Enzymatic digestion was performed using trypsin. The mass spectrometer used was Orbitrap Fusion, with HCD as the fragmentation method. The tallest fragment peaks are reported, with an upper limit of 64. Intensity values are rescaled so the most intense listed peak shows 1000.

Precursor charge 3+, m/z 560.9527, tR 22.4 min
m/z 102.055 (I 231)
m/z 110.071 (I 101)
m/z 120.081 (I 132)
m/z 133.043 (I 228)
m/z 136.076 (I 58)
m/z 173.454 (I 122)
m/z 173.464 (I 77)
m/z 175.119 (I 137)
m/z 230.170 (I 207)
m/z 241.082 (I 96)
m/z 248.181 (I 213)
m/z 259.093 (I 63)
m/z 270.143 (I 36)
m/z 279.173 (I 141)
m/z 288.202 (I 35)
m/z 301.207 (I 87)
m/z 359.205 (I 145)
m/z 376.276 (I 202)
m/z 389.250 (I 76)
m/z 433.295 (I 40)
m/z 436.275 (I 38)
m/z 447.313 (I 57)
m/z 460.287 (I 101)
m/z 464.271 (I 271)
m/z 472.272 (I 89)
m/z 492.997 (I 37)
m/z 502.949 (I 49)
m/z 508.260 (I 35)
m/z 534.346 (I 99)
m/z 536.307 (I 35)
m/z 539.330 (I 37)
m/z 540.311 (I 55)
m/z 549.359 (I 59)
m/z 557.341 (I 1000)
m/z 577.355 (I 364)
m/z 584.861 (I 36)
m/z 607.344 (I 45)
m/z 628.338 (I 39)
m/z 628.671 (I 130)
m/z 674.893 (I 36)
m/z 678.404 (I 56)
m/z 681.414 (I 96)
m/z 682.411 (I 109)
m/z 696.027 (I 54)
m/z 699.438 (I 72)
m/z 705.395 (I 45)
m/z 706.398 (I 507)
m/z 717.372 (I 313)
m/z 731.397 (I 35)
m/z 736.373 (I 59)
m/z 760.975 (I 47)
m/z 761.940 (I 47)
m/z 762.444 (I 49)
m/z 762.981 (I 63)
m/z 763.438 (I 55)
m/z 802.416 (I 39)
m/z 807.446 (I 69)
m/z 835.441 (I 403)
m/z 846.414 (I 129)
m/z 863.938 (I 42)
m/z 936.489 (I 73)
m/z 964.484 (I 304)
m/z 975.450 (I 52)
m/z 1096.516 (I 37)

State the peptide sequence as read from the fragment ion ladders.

Precursor record: m/z 560.9527 | charge 3+ | neutral mass 1679.836 Da.

With water plus a proton (19.018) as the starting point, the y ladder from the C-terminus reads:
y1 175.119: +156.101 = R
y2 288.202: +113.083 = L/I
y3 389.250: +101.048 = T
y4 460.287: +71.037 = A
y5 557.341: +97.054 = P
y6 717.372: +160.031 = C(+57.02)
y7 846.414: +129.042 = E
y8 975.450: +129.036 = E
From: last y ion; to: whole peptide (MH+); difference: 705.39 = an open gap

The b-ion series, read from the N-terminus, with a start of 1.007 (one proton):
b1 301.207: +300.200 = A with the terminal +229.16
b2 464.271: +163.064 = Y
b3 577.355: +113.084 = L/I
b4 706.398: +129.043 = E
b5 835.441: +129.043 = E
b6 964.484: +129.043 = E

Record: peptide [TMT6plex]-AYLEEEC[Carbamidomethyl]PATLR, matched; mass 1679.839 Da, calculated. The ladders do not distinguish L from I.

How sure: 0.99
Peak assignments: 557.341 -> y5 | 706.398 -> b4 | 835.441 -> b5 | 577.355 -> b3 | 717.372 -> y6 | 964.484 -> b6 | 464.271 -> b2 | 102.055 -> Imm-E | 133.043 -> Imm-C(cam) | 230.170 -> cleaved tag | 279.173 -> y5^2 | 175.119 -> y1 | 846.414 -> y7 | 460.287 -> y4 | 241.082 -> EE-18 internal | 301.207 -> b1 | 389.250 -> y3 | 936.489 -> a6 | 807.446 -> a5 | 259.093 -> EE internal | 549.359 -> a3 | 136.076 -> Imm-Y | 678.404 -> a4 | 540.311 -> y5-17 | 975.450 -> y8 | 436.275 -> a2 | 539.330 -> y5-18 | 270.143 -> PAT internal | 288.202 -> y2